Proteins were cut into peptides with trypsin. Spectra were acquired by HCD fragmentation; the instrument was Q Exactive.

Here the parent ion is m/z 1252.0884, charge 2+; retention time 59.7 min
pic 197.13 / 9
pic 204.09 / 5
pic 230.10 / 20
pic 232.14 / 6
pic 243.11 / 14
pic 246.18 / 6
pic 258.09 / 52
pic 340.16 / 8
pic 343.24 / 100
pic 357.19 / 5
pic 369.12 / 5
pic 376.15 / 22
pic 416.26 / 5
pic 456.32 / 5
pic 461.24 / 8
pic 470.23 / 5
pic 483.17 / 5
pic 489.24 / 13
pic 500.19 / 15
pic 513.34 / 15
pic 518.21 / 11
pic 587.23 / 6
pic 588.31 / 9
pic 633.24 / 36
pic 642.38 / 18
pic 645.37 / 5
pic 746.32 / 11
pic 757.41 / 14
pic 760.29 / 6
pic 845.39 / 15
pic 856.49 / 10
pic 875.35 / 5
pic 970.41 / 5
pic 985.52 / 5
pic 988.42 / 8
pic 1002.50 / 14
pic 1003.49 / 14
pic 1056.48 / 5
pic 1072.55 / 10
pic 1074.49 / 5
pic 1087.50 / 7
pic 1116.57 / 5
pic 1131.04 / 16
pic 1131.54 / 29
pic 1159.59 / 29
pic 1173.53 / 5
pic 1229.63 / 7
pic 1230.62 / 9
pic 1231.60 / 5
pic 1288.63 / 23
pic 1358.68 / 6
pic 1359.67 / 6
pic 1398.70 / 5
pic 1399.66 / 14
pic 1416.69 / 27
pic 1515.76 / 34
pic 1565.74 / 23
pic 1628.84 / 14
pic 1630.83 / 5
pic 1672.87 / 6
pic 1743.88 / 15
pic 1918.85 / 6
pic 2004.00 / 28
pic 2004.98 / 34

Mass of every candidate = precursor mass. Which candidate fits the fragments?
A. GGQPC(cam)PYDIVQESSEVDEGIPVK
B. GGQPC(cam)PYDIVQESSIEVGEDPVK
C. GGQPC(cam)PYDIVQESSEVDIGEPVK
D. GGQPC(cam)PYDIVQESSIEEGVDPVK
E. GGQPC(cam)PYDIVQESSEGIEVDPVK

A fits best. How many b and y ions does each candidate match? 24 for A, 19 for B, 22 for C, 19 for D and 20 for E.

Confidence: secure
Ion assignments: {"343.24": "y3", "258.09": "internal PC(cam)", "633.24": "internal PC(cam)PYD", "1515.76": "y14", "1131.54": "y20²⁺ iso1", "1159.59": "y11", "2004.00": "y18", "1416.69": "y13", "1288.63": "y12", "376.15": "internal PYD", "230.10": "internal PC(cam)-CO", "642.38": "y6", "1131.04": "y20²⁺", "513.34": "y5", "500.19": "b5", "1743.88": "y16", "757.41": "y7", "1628.84": "y15", "1002.50": "y18²⁺", "1399.66": "y13-NH3", "243.11": "b3", "489.24": "internal PYDI", "518.21": "internal PC(cam)PY", "746.32": "internal PC(cam)PYDI", "1072.55": "y10", "856.49": "y8", "197.13": "internal PV", "988.42": "b9", "340.16": "b4", "1087.50": "b10", "246.18": "y2", "483.17": "b5-NH3", "985.52": "y9", "875.35": "b8", "970.41": "b9-H2O", "456.32": "y4"}